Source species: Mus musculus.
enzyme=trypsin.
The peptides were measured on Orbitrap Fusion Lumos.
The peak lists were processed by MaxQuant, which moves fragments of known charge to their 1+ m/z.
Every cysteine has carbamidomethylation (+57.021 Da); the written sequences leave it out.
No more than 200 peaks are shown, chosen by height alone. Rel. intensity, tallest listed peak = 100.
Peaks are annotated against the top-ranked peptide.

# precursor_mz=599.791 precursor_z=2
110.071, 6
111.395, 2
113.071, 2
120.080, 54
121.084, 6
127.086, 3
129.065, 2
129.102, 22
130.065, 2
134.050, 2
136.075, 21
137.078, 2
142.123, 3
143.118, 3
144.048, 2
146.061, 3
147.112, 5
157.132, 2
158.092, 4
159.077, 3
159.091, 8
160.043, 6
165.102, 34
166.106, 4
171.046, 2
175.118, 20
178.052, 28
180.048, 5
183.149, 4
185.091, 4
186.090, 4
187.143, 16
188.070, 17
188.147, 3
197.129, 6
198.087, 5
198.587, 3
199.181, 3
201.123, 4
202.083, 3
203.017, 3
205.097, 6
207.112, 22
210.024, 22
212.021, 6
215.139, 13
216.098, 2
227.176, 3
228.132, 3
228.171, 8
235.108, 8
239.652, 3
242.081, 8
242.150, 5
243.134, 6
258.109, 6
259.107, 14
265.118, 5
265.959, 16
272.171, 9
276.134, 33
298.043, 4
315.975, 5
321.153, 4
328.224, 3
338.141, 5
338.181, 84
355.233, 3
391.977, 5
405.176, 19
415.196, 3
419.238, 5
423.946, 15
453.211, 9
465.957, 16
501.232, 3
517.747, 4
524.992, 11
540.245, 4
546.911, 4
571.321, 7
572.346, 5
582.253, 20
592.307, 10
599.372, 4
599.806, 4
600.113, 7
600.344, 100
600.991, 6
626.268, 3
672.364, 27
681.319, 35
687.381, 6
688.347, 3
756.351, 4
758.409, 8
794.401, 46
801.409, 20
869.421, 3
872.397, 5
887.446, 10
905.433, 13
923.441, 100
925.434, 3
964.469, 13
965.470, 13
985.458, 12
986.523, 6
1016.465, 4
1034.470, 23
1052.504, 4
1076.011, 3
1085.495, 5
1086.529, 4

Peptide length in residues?
Number of residues: 9.

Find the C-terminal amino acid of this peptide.
Arginine (R).

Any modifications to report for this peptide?
No, none.

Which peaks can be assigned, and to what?
immonium F at 120.080 | immonium F iso1 at 121.084 | immonium Y at 136.075 | immonium Y iso1 at 137.078 | y1-NH3 at 158.092 | y1 at 175.118 | internal EL-CO at 215.139 | internal EL at 243.134 | internal QE at 258.109 | b2-NH3 at 259.107 | b2 at 276.134 | y2-NH3 at 321.153 | y2 at 338.181 | b3 at 405.176 | y3 at 453.211 | b4-NH3 at 501.232 | y8-NH3^2 at 517.747 | y4 at 582.253 | y5 at 681.319 | y6 at 794.401 | y7-H2O at 905.433 | y7 at 923.441 | y8-NH3 at 1034.470

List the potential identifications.
FQELVEDYR
Probability: 99%

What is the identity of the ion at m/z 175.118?
The ion observed at m/z 175.118 is y1. It represents the last residue (R), charge 1+.

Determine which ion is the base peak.
At m/z 923.441 the ion is y7, which denotes the last 7 residues (ELVEDYR), charge 1+.

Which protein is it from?
Histone acetyltransferase type B catalytic subunit (Hat1, Q8BY71), residues 399 to 407.

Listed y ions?
y1, y2, y3, y4, y5, y6 and y7.